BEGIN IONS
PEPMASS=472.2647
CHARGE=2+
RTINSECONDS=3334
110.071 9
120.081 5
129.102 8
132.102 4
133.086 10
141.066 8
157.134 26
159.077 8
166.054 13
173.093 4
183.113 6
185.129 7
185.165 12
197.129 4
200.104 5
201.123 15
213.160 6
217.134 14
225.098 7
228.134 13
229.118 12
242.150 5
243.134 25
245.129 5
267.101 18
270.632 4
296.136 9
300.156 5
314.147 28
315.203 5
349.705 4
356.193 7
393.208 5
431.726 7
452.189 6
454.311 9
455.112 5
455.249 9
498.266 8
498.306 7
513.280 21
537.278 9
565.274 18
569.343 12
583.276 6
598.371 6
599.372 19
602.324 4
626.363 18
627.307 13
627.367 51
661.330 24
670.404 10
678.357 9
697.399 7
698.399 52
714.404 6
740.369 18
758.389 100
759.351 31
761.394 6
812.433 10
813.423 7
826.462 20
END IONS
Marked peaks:
626.36 → b6+
201.12 → a2+
569.34 → b5+
229.12 → b2+
812.43 → b8+
697.40 → b7+
498.31 → b4+
598.37 → a6+
300.16 → y3-H2O+
602.32 → y6+
132.10 → y1+
Best match: DLLRAGADL
Match confidence: strong, 90%
Formula: C40H70N12O14 | Calculated monoisotopic mass: 942.5134 Da | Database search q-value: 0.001 | Protein: Nuclear factor NF-kappa-B p105 subunit (NFKB1, P19838) | Taxon: Homo sapiens

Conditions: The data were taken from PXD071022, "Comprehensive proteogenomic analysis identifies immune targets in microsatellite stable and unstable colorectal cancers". Species sampled: Homo sapiens. Recorded for this sample: material: primary tumor tissue (colon); clinical group: colorectal adenocarcinoma; extract: HLA class I peptides (W6/32 immunoprecipitation). There was no protease digestion in this experiment. Source instrument: Orbitrap Ascend.